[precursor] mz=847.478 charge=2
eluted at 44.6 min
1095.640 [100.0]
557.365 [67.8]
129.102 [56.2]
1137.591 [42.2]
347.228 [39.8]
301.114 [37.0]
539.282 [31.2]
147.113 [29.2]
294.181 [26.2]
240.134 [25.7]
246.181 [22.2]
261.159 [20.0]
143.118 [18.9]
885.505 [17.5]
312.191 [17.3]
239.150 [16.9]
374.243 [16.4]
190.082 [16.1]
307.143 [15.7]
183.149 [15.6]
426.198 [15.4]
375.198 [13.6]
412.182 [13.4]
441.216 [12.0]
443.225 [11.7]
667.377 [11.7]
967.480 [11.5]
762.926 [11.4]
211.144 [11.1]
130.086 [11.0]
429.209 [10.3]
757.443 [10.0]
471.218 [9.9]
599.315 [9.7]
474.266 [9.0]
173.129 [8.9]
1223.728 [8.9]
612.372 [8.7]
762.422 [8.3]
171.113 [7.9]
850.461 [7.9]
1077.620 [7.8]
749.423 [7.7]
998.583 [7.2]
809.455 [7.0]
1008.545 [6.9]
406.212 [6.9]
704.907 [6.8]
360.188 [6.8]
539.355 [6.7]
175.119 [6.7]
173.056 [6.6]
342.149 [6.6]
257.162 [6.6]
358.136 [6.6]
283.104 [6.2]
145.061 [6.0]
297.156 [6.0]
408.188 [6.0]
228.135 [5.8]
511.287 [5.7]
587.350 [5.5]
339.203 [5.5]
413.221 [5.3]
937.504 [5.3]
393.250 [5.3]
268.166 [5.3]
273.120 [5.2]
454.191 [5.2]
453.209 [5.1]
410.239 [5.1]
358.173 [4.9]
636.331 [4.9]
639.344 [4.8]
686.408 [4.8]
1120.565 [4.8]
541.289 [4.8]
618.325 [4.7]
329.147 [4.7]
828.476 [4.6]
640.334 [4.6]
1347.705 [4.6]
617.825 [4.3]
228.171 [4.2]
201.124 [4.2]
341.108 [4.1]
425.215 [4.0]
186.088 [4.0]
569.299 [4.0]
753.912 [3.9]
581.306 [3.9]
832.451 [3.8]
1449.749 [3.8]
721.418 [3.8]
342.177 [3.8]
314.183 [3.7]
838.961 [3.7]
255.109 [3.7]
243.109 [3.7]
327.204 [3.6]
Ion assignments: 129.102 = y1-H2O | 130.086 = y1-NH3 | 143.118 = a2 | 145.061 = internal-N(deam)G-CO | 147.113 = y1 | 171.113 = b2 | 173.056 = internal-N(deam)G | 173.129 = internal-TV-CO | 183.149 = internal-PL-CO | 186.088 = internal-GQ | 201.124 = internal-TV | 211.144 = internal-PL | 228.171 = y2-H2O | 246.181 = y2 | 257.162 = internal-QK | 268.166 = internal-PLG | 294.181 = internal-PIT-H2O | 301.114 = internal-N(deam)GQ | 312.191 = internal-PIT | 314.183 = internal-GQK | 329.147 = internal-GAAE | 339.203 = internal-PLGA | 347.228 = y3 | 410.239 = internal-PLGAA | 429.209 = internal-N(deam)GQK | 443.225 = a5 | 453.209 = b5-H2O | 454.191 = b5-NH3 | 471.218 = b5 | 539.282 = internal-PLGAAE | 539.355 = y5-H2O | 557.365 = y5 | 569.299 = b12²⁺ | 581.306 = b6-H2O | 599.315 = b6 | 612.372 = y12²⁺ | 617.825 = b13²⁺ | 618.325 = b13²⁺ 13C | 686.408 = y6 | 704.907 = y14²⁺ | 753.912 = y15-NH3²⁺ | 757.443 = y7 | 762.422 = y15²⁺ | 762.926 = y15²⁺ 13C | 809.455 = b8 | 828.476 = y8 | 838.961 = precursor-NH3²⁺ | 885.505 = y9 | 937.504 = b10 | 998.583 = y10 | 1008.545 = b11 | 1077.620 = y11-H2O | 1095.640 = y11 | 1120.565 = b12-NH3 | 1137.591 = b12 | 1223.728 = y12
Peptide matches:
  GLN(deam)GQKPLGAAEPITVK (probable)
  GLNGQ(deam)KPLGAAEPITVK (outside chance)
The doubt is over which residue is modified.
Mods: deamidation on N3; Elemental formula: C75H128N20O24; Calculated monoisotopic mass: 1692.9410 Da; From protein: ELAV-like protein 3 (ELAVL3, Q14576); Location: 185-201; Species: Homo sapiens; Measured neutral mass: 1692.941 Da; Residues whose order the peaks leave open: G1-L2, G4-Q5

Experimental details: The sample comes from Homo sapiens. Conditions of this sample: clinical group: histologically normal; time: adult; material: retina; extract: basic reversed-phase peptide fractionation; method: basic reversed-phase fractionation, LTQ Orbitrap Elite; fraction: 04. The proteins had been digested by trypsin. Which fragmentation method? HCD.